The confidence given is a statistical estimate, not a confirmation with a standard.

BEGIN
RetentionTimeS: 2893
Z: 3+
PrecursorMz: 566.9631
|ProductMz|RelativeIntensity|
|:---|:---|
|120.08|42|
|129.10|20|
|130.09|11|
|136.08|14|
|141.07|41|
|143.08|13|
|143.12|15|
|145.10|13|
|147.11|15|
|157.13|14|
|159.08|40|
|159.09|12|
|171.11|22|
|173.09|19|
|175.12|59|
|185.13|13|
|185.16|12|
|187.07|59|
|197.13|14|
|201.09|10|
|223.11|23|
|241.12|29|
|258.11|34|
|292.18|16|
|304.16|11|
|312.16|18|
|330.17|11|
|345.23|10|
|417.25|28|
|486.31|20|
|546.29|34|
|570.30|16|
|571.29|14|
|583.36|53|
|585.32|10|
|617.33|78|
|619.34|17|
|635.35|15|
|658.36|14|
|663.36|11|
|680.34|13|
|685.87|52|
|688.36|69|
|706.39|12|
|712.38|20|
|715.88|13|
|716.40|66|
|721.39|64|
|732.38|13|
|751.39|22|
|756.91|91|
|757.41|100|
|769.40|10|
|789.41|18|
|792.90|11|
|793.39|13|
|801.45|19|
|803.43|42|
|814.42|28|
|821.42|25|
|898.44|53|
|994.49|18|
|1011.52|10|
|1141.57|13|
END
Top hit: ADAAGRVGAELAAELER
Estimated probability: 99%
PTMs: none | Elemental formula: C70H119N23O26 | Theoretical neutral mass: 1697.8697 Da | Precursor mass error: -1.3 ppm | Share of listed intensity explained: 56% | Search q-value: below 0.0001 | Protein match: Phosphoribosylaminoimidazole-succinocarboxamide synthase (purC, Q0RB96) | Protein's organism: Frankia alni | Measured neutral mass: 1697.867 Da | Residues the ladder does not order: G5-A9
Assigned peaks:
175.12,y1 +R
304.16,y2 +E
417.25,y3 +L
546.29,y4 +E
617.33,y5 +A
688.36,y6 +A
801.45,y7 +L
685.87,y13^2
721.39,y14^2 +A
756.91,y15^2 +A
814.42,y16^2 +D
187.07,b2 +AD
258.11,b3 +A
769.40,b9
898.44,b10 +E
1011.52,b11 +L
680.34,b8-H2O
751.39,b9-H2O
994.49,b11-NH3
159.08,a2
143.08,internal-AA
157.13,internal-LA-CO
173.09,internal-AE-CO
185.13,internal-LA
201.09,internal-AE
757.41,y15^2 13C

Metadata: Source species: Frankia alni ACN14a. Protease: trypsin. Data acquired on Q Exactive.